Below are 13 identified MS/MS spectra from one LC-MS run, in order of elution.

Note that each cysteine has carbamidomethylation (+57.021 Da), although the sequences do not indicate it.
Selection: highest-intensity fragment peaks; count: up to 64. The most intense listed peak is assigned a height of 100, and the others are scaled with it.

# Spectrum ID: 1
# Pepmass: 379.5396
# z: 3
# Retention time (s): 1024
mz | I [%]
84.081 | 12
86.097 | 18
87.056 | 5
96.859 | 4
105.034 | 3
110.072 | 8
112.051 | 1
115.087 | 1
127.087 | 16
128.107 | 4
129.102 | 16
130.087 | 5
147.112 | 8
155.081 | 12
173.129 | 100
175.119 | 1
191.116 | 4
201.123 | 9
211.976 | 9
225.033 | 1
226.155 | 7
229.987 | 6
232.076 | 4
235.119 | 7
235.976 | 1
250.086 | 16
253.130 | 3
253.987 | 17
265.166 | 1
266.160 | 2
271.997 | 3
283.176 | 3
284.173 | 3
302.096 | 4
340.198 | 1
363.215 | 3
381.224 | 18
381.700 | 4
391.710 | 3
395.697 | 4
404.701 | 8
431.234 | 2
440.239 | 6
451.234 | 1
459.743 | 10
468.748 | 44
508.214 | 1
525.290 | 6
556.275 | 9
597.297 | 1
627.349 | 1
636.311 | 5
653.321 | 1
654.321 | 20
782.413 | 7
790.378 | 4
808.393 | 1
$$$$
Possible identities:
1. SLGPKGSEPHK | high
Fragment annotation: 147.112 = y(1)+, 284.173 = y(2)+, 381.224 = y(3)+, 191.116 = y(3)++, 597.297 = y(5)+, 654.321 = y(6)+, 782.413 = y(7)+, 391.710 = y(7)++, 440.239 = y(8)++, 468.748 = y(9)++, 525.290 = y(10)++, 201.123 = b(2)+, 627.349 = b(7)+, 129.102 = y(1)-H2O+, 130.087 = y(1)-NH3+, 266.160 = y(2)-H2O+, 363.215 = y(3)-H2O+, 636.311 = y(6)-H2O+, 431.234 = y(8)-H2O++, 459.743 = y(9)-H2O++, 173.129 = a(2)+, 127.087 = internal-GP-CO, 155.081 = internal-GP, 226.155 = internal-PK, 235.119 = internal-PH, 283.176 = internal-GPK, 340.198 = internal-GPKG, 84.081 = immonium K-NH3, 86.097 = immonium L/I, 110.072 = immonium H

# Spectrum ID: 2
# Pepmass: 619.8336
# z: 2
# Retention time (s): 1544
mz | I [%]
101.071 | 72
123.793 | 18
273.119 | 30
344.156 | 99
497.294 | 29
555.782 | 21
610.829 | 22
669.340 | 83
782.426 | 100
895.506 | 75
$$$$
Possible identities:
1. GSQAILGDRHGK | fairly high
Fragment annotation: 497.294 = y(4)+, 669.340 = y(6)+, 782.426 = y(7)+, 895.506 = y(8)+, 273.119 = b(3)+, 344.156 = b(4)+, 610.829 = precursor-H2O++, 101.071 = immonium Q

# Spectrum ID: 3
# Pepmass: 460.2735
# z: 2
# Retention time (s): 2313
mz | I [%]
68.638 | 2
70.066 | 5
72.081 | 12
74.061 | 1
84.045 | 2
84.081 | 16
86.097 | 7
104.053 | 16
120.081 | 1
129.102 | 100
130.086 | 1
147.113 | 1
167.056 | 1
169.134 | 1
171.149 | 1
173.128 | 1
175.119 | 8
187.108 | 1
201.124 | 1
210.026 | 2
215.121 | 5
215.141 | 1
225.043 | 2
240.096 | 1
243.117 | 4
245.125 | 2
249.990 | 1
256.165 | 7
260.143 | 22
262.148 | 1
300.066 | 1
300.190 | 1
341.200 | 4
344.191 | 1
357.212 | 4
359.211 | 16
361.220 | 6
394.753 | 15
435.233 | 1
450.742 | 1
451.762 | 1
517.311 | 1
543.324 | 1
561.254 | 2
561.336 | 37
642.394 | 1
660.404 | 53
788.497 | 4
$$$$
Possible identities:
1. MKVTVVSR | high
Fragment annotation: 175.119 = y(1)+, 262.148 = y(2)+, 361.220 = y(3)+, 561.336 = y(5)+, 660.404 = y(6)+, 788.497 = y(7)+, 394.753 = y(7)++, 260.143 = b(2)+, 359.211 = b(3)+, 245.125 = y(2)-NH3+, 344.191 = y(3)-NH3+, 543.324 = y(5)-H2O+, 642.394 = y(6)-H2O+, 243.117 = b(2)-NH3+, 341.200 = b(3)-H2O+, 451.762 = precursor-NH3++, 173.128 = internal-VT-CO, 187.108 = internal-VS, 201.124 = internal-VT, 300.190 = internal-VTV, 72.081 = immonium V, 74.061 = immonium T, 84.081 = immonium K-NH3, 104.053 = immonium M

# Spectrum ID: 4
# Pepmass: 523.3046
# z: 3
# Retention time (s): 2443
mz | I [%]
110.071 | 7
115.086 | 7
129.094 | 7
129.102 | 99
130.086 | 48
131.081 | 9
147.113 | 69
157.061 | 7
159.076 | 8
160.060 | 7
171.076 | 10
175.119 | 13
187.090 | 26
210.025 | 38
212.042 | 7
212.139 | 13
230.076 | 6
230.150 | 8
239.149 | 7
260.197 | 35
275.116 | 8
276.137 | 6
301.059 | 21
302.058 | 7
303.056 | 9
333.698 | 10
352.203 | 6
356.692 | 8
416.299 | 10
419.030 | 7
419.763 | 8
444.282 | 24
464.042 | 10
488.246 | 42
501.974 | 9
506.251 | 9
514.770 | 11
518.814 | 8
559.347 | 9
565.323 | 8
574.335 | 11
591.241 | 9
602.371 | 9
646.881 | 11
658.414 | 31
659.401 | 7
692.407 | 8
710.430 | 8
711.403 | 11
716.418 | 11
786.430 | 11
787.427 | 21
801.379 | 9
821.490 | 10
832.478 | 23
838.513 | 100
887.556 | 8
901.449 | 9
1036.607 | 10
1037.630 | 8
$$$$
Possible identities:
1. M[+15.9949]KKQPTPLRPVEK | fairly high
Fragment annotation: 147.113 = y(1)+, 838.513 = y(7)+, 419.763 = y(7)++, 1036.607 = y(9)+, 518.814 = y(9)++, 276.137 = b(2)+, 646.881 = b(11)++, 711.403 = b(12)++, 129.102 = y(1)-H2O+, 130.086 = y(1)-NH3+, 821.490 = y(7)-NH3+, 574.335 = y(10)-NH3++, 212.139 = b(2)-CH4SO+, 356.692 = b(6)-H2O++, 501.974 = precursor-CH4SO+++, 692.407 = internal-PLRPVE

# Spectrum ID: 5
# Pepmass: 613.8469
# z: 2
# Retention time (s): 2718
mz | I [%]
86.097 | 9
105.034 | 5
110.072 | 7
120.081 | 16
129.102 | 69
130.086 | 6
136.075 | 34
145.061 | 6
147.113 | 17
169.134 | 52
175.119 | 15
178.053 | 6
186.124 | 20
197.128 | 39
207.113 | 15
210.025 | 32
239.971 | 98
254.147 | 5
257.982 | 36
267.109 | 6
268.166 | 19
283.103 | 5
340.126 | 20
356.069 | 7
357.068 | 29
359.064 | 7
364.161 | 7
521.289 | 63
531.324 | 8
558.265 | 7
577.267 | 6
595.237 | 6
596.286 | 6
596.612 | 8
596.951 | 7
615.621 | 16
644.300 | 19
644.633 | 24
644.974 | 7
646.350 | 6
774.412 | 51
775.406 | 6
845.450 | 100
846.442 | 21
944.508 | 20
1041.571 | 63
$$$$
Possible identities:
1. GKPVAGADVSGIR | high
Fragment annotation: 175.119 = y(1)+, 531.324 = y(5)+, 646.350 = y(6)+, 774.412 = y(8)+, 845.450 = y(9)+, 944.508 = y(10)+, 1041.571 = y(11)+, 521.289 = y(11)++, 186.124 = b(2)+, 268.166 = internal-PVA, 86.097 = immonium L/I

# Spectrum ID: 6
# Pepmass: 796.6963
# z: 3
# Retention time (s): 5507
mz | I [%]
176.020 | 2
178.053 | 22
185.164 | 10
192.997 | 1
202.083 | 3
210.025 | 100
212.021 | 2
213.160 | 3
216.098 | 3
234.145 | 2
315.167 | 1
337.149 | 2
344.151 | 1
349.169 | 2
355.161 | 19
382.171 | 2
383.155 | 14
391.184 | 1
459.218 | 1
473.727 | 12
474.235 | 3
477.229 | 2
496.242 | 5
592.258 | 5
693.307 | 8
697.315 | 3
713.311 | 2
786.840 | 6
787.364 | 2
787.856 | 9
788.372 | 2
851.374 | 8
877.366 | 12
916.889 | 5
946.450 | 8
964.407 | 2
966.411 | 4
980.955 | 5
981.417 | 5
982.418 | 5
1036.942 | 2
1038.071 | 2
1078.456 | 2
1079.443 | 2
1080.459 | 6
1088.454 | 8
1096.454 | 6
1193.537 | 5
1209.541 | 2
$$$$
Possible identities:
1. VLSQQMEFYSNDPNADRMSR | fairly high
Fragment annotation: 946.450 = y(8)+, 473.727 = y(8)++, 713.311 = y(12)++, 786.840 = y(13)++, 851.374 = y(14)++, 916.889 = y(15)++, 1088.454 = y(18)++, 213.160 = b(2)+, 1079.443 = y(18)-H2O++, 185.164 = a(2)+

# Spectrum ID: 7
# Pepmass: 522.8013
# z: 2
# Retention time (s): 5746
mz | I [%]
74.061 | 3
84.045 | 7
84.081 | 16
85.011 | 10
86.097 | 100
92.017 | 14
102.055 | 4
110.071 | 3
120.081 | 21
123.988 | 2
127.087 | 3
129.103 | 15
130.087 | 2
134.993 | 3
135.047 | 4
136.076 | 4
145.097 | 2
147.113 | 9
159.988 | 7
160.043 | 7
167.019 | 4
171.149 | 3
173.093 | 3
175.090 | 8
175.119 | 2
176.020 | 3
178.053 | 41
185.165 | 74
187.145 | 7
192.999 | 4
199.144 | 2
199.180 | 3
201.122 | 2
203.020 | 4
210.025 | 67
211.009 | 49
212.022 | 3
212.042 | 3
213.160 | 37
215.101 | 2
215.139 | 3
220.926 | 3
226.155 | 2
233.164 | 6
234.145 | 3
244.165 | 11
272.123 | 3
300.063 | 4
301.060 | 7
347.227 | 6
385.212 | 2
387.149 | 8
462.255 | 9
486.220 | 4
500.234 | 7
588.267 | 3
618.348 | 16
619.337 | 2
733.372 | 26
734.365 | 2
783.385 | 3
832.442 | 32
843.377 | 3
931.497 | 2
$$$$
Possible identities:
1. IVVDGVDISK | high
Fragment annotation: 147.113 = y(1)+, 234.145 = y(2)+, 347.227 = y(3)+, 462.255 = y(4)+, 618.348 = y(6)+, 733.372 = y(7)+, 832.442 = y(8)+, 931.497 = y(9)+, 213.160 = b(2)+, 129.103 = y(1)-H2O+, 130.087 = y(1)-NH3+, 185.165 = a(2)+, 171.149 = internal-VV-CO, 199.144 = internal-VV, 201.122 = internal-IS, 215.101 = internal-VD, 272.123 = internal-VDG, 387.149 = internal-DGVD, 84.081 = immonium K-NH3, 86.097 = immonium L/I

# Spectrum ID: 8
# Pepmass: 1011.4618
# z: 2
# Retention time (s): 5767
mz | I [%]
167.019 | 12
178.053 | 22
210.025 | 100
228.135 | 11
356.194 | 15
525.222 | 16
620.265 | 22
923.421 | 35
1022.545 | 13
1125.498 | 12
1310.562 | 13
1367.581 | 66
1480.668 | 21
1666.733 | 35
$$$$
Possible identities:
1. NLQGELGGQSDGFVSENDR | fairly high
Fragment annotation: 620.265 = y(5)+, 923.421 = y(8)+, 1310.562 = y(12)+, 1367.581 = y(13)+, 1480.668 = y(14)+, 1666.733 = y(16)+, 228.135 = b(2)+, 356.194 = b(3)+

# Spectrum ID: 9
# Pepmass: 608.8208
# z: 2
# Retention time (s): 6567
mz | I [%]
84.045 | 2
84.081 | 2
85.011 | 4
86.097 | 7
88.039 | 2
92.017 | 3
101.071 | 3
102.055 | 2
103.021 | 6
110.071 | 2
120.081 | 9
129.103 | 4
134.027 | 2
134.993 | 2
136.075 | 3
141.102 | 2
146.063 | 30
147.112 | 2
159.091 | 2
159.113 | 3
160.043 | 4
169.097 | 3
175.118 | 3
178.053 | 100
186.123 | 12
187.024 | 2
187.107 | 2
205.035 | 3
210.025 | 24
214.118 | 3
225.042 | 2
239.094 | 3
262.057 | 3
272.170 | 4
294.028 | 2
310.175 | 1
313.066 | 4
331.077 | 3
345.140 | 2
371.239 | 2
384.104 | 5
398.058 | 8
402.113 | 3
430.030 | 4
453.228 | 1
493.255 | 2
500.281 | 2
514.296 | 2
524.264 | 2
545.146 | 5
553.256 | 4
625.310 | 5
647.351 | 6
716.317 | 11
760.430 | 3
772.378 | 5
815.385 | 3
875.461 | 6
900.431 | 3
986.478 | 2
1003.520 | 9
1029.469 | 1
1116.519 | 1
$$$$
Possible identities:
1. NVQDIFEVPR | high
Fragment annotation: 175.118 = y(1)+, 272.170 = y(2)+, 371.239 = y(3)+, 500.281 = y(4)+, 647.351 = y(5)+, 760.430 = y(6)+, 875.461 = y(7)+, 1003.520 = y(8)+, 214.118 = b(2)+, 493.255 = y(8)-H2O++, 553.256 = b(5)-NH3+, 186.123 = a(2)+, 84.045 = immonium E-H2O, 86.097 = immonium L/I, 88.039 = immonium D, 101.071 = immonium Q, 102.055 = immonium E, 120.081 = immonium F

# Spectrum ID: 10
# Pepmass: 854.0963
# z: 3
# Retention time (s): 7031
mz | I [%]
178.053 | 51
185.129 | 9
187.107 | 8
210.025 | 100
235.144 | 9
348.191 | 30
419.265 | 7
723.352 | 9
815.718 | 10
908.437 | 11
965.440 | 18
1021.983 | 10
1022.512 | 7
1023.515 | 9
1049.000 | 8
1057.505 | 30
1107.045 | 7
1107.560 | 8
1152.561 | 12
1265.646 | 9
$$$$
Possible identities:
1. LAYVALDYEQELETAKSSSSVEK | fairly high
Source protein: Actin-7 (ACT7, P53492)
Fragment annotation: 723.352 = y(7)+, 1023.515 = y(10)+, 1152.561 = y(11)+, 1265.646 = y(12)+, 965.440 = y(17)++, 1021.983 = y(18)++, 1057.505 = y(19)++, 1107.045 = y(20)++, 185.129 = b(2)+, 348.191 = b(3)+, 1049.000 = y(19)-NH3++, 187.107 = internal-SV

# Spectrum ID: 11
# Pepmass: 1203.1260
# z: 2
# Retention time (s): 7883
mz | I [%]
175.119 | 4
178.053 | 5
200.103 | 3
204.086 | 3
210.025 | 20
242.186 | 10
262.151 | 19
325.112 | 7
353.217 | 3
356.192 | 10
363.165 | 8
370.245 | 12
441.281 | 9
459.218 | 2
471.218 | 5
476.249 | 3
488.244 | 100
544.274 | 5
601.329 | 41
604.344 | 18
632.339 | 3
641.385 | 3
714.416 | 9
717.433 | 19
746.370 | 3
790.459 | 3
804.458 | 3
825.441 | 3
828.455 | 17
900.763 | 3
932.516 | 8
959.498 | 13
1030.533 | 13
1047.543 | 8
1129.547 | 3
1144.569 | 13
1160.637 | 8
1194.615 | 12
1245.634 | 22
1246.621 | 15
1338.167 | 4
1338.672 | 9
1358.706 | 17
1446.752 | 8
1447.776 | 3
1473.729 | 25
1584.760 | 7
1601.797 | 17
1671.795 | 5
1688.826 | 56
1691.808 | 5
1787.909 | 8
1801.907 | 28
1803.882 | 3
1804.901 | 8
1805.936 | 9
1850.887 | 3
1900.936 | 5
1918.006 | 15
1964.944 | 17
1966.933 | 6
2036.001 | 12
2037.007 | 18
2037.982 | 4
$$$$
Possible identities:
1. LKQAYLSQDLTNAMNILPESR | high
Fragment annotation: 175.119 = y(1)+, 262.151 = y(2)+, 488.244 = y(4)+, 601.329 = y(5)+, 714.416 = y(6)+, 828.455 = y(7)+, 959.498 = y(8)+, 1030.533 = y(9)+, 1144.569 = y(10)+, 1245.634 = y(11)+, 1358.706 = y(12)+, 1473.729 = y(13)+, 1601.797 = y(14)+, 1688.826 = y(15)+, 1801.907 = y(16)+, 2036.001 = y(18)+, 242.186 = b(2)+, 370.245 = b(3)+, 441.281 = b(4)+, 604.344 = b(5)+, 717.433 = b(6)+, 804.458 = b(7)+, 932.516 = b(8)+, 1047.543 = b(9)+, 1160.637 = b(10)+, 1446.752 = b(13)+, 1804.901 = b(16)+, 1918.006 = b(17)+, 471.218 = y(4)-NH3+, 1584.760 = y(14)-NH3+, 1671.795 = y(15)-NH3+, 353.217 = b(3)-NH3+, 1787.909 = b(16)-NH3+, 1194.615 = precursor-NH3++, 200.103 = internal-QA, 363.165 = internal-QAY, 476.249 = internal-QAYL, 2037.007 = y(18)+ M+1

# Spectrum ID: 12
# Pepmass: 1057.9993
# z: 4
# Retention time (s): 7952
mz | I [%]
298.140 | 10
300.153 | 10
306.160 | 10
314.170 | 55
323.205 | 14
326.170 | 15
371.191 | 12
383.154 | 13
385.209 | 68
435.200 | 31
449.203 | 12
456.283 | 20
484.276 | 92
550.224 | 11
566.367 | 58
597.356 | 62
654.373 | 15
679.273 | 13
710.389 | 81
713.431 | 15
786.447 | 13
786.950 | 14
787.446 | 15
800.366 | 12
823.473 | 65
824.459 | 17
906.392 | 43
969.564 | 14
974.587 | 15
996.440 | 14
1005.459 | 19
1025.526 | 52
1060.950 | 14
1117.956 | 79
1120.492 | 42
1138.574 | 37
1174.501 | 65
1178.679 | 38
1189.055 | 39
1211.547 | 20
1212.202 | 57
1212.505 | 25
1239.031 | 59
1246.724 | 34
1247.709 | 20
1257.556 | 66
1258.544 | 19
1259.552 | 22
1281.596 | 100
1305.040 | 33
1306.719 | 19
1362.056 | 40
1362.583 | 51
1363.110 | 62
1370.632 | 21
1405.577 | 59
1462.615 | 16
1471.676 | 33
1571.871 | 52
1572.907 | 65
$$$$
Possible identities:
1. ALEAVLPKPSTAQLSDMEIDECEETTLHDVNIEDEMR | high
Fragment annotation: 306.160 = y(2)+, 435.200 = y(3)+, 550.224 = y(4)+, 679.273 = y(5)+, 906.392 = y(7)+, 1005.459 = y(8)+, 1120.492 = y(9)+, 1257.556 = y(10)+, 1370.632 = y(11)+, 1471.676 = y(12)+, 1117.956 = y(18)++, 1174.501 = y(19)++, 1239.031 = y(20)++, 1362.056 = y(22)++, 1405.577 = y(23)++, 1211.547 = y(31)+++, 314.170 = b(3)+, 385.209 = b(4)+, 484.276 = b(5)+, 597.356 = b(6)+, 1178.679 = b(12)+, 1306.719 = b(13)+, 456.283 = a(5)+, 300.153 = internal-EAV, 323.205 = internal-PKP

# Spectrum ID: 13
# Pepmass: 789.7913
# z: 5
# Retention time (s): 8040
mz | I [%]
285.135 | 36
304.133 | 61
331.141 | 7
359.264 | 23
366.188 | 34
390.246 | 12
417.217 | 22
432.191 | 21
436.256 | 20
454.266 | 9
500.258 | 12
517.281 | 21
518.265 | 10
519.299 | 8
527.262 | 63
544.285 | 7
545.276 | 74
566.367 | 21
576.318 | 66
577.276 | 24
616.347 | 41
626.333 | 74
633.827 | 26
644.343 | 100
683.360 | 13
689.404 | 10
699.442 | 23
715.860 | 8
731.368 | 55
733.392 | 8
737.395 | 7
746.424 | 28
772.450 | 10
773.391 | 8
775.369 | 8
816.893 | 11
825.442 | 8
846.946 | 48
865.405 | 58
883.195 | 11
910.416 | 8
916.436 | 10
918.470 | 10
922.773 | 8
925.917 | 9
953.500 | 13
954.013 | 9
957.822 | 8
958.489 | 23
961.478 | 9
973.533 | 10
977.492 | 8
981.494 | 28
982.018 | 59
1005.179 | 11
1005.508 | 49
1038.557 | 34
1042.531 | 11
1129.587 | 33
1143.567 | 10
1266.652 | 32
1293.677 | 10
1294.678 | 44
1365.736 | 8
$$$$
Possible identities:
1. TAMLTGDNQAAAMHAQEQLGNVLDVVHGDLLPEDKSR | fairly high
Fragment annotation: 390.246 = y(3)+, 731.368 = y(6)+, 366.188 = y(6)++, 1129.587 = y(10)+, 1266.652 = y(11)+, 633.827 = y(11)++, 683.360 = y(12)++, 846.946 = y(15)++, 953.500 = y(17)++, 982.018 = y(18)++, 1038.557 = y(19)++, 957.822 = y(26)+++, 981.494 = y(27)+++, 1005.179 = y(28)+++, 304.133 = b(3)+, 417.217 = b(4)+, 518.265 = b(5)+, 500.258 = b(5)-H2O+

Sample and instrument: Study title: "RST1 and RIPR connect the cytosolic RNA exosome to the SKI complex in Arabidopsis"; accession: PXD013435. The sample was obtained from Arabidopsis thaliana. Sample details: strain: Col-0; material: flower buds. Cleavage enzyme: trypsin. Run on Q Exactive.